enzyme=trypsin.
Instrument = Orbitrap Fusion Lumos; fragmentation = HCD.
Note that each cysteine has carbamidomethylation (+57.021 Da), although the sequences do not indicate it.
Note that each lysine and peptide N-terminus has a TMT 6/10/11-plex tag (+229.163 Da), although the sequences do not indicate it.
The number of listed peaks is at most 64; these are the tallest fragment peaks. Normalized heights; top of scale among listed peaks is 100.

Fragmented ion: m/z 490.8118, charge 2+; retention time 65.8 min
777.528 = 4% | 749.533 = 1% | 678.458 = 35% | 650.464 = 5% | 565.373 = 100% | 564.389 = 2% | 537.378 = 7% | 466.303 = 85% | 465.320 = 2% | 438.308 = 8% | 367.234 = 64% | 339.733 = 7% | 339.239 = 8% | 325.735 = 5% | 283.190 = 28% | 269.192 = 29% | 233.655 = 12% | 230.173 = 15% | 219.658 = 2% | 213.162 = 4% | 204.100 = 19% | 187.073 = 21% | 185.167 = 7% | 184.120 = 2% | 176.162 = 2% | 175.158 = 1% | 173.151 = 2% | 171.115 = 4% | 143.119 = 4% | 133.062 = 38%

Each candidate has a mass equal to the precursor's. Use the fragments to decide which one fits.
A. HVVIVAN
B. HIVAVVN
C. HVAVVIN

HVVIVAN (A).

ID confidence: 99%
Ion assignments:
y1 +N 133.062
y2 +A 204.100
b1 +H 367.234
b2 +V 466.303
b3 +V 565.373
b4 +I 678.458
b4++ 339.733
b5 +V 777.528
y2-NH3 187.073
a1 339.239
a2 438.308
a3 537.378
a4 650.464
a5 749.533
int(VA-CO) 143.119
int(VA) 171.115
int(VI-CO) 185.167
int(VI) 213.162
tag ion 230.173